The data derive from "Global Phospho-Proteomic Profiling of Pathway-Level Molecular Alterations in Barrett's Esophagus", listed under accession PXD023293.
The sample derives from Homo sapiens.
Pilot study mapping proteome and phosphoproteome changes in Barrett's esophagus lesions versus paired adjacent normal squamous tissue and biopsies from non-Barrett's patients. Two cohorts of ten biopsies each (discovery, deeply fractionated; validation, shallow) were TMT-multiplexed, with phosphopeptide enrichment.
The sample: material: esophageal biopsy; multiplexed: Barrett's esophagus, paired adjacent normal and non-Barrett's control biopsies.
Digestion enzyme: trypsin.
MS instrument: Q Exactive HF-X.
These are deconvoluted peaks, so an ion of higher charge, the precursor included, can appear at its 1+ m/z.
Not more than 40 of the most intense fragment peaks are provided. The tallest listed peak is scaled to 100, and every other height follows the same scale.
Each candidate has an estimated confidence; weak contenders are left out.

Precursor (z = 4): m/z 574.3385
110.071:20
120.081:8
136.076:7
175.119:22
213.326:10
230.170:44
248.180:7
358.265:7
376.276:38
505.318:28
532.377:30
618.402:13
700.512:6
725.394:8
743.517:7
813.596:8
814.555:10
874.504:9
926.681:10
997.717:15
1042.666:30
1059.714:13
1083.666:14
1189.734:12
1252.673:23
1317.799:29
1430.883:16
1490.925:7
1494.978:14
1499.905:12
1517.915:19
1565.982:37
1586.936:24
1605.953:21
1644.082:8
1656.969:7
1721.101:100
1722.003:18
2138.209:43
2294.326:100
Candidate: [TMT6plex]-K[TMT6plex]GVAIN[Deamidated]FVTEEDK[TMT6plex]R, probable, 90%
Calculated monoisotopic mass: 2293.3250 Da; Bonds covered: 6 of 13; Protein: Eukaryotic initiation factor 4A-II (EIF4A2, Q14240); Location: 370-383; Observed mass: 2293.325 Da; Residues the ladder does not order: K1-V3, I5-N6, V8-D12
Fragment assignments: 120.081 imm F | 175.119 y1 | 230.170 cleaved tag | 532.377 y2 | 743.517 b3 | 814.555 b4 | 1042.666 b6 | 1189.734 b7 | 1252.673 y8 | 2294.326 p